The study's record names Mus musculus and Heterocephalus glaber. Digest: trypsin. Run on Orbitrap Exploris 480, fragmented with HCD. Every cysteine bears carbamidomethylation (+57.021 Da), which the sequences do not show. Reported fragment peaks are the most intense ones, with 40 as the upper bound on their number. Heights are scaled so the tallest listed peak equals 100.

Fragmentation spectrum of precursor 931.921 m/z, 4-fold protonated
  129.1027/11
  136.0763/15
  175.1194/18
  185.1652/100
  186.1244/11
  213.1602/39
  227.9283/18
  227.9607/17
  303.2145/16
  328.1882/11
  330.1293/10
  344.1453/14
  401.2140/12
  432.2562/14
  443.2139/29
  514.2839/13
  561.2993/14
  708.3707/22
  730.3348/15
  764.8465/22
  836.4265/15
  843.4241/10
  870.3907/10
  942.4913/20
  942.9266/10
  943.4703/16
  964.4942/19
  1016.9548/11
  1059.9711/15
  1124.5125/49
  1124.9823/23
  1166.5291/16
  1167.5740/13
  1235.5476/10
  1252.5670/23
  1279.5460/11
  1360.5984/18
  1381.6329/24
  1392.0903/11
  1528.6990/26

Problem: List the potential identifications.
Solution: VLDDVGKNTPQYM(ox)ESM(ox)EQVFEQCQQFEEKR
Confidence in the match: 99%
Not ruled out: none close

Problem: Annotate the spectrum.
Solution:
y1	175.1194
y2	303.2145
y3	432.2562
y4	561.2993
y5	708.3707
y6	836.4265
y7	964.4942
y8	1124.5125
y9	1252.5670
y10	1381.6329
y11	1528.6990
y11++	764.8465
y14++	942.9266
y16++	1059.9711
y19++	1279.5460
y21++	1392.0903
b2	213.1602
b3	328.1882
b4	443.2139
b9	942.4913
y9-NH3	1235.5476
a2	185.1652
GK internal	186.1244
DDV internal	330.1293
LDD internal	344.1453
GKNT internal	401.2140
immonium Y	136.0763

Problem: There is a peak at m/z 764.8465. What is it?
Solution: The ion y11++ accounts for m/z 764.8465: the last 11 residues (FEQCQQFEEKR), charge 2+.

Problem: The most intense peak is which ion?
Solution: The m/z 185.1652 peak is a2, meaning the first 2 residues (VL), charge 1+, minus CO.

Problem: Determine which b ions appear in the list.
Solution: b2, b3, b4 and b9.